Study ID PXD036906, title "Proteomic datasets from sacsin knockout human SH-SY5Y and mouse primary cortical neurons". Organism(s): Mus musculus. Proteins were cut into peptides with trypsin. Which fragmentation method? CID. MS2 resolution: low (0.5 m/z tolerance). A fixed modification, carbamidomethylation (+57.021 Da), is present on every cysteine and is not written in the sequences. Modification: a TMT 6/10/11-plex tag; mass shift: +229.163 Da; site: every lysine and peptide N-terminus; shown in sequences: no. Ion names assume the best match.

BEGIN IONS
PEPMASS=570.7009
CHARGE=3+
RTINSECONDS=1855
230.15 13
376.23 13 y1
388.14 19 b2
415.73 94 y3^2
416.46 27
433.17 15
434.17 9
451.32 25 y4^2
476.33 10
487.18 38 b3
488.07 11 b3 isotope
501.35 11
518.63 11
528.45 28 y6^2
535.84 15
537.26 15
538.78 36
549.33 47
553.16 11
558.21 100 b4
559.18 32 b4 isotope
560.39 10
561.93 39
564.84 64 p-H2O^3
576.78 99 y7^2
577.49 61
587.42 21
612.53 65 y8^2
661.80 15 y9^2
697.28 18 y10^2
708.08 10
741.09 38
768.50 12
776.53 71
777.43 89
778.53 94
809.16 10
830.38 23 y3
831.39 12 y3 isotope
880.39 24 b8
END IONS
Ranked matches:
  SAVAPPGAPKK, probability 99%
Mods: only the fixed ones | Calculated mass: 1709.0808 Da | Matched intensity: 50% | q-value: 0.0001 | From protein: Eukaryotic peptide chain release factor GTP-binding subunit ERF3A (Gspt1, Q8R050) | Position in protein: 199-209 | Protein's organism: Mus musculus | Precursor neutral mass: 1709.081 Da